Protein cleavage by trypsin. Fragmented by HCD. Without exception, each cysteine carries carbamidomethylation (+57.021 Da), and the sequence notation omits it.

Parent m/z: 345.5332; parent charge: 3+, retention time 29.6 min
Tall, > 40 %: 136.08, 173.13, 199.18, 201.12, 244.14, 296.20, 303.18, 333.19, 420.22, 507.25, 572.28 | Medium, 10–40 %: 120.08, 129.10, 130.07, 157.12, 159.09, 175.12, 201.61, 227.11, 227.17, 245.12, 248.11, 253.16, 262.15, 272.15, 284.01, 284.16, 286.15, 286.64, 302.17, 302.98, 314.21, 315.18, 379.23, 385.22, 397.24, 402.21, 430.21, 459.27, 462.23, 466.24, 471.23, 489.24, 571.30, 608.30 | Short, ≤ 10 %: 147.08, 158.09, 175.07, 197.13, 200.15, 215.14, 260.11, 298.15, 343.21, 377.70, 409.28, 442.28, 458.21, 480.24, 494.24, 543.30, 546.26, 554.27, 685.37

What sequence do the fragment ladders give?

The precursor at m/z 345.5332 with charge 3+ has a neutral mass of 1033.578 Da.

y ions in order from the C-terminus, measured from water plus a proton (19.018):
y1 175.12: +156.10 = R
y2 262.15: +87.03 = S
y3 333.19: +71.04 = A
y4 420.22: +87.03 = S
y5 507.25: +87.03 = S
y6 608.30: +101.05 = T
Beyond the last y ion, up to the whole peptide (MH+): 426.29 = an unread stretch

We read the b series from the N-terminus, starting from a proton (1.007):
b2 227.17: +226.16 = a gap consistent with L/I + L/I
b3 314.21: +87.04 = S

Between the cleavages of b 314.21 and y 608.30, by the precursor mass: 113.08 = L/I

Sequence with mass gaps: <gap 226.16>SLTSSASR. Any L could be I.

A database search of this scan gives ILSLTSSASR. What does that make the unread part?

The gap of 226.16 is IL, calculated 226.168.
Its calculated mass is 1033.577 Da, and the precursor gives 1033.578.

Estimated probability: 0.99
Fragment annotation: 147.08 internal SS-CO | 158.09 y1-NH3 | 173.13 internal LS-CO | 175.07 internal SS | 175.12 y1 | 197.13 internal LT-H2O | 199.18 a2 | 201.12 internal LS | 201.61 y4-H2O²⁺ | 215.14 internal LT | 227.17 b2 | 244.14 y2-H2O | 245.12 y2-NH3 | 262.15 y2 | 284.16 internal SLT-H2O | 296.20 b3-H2O | 302.17 internal SLT | 314.21 b3 | 315.18 y3-H2O | 333.19 y3 | 402.21 y4-H2O | 409.28 b4-H2O | 420.22 y4 | 489.24 y5-H2O | 507.25 y5 | 608.30 y6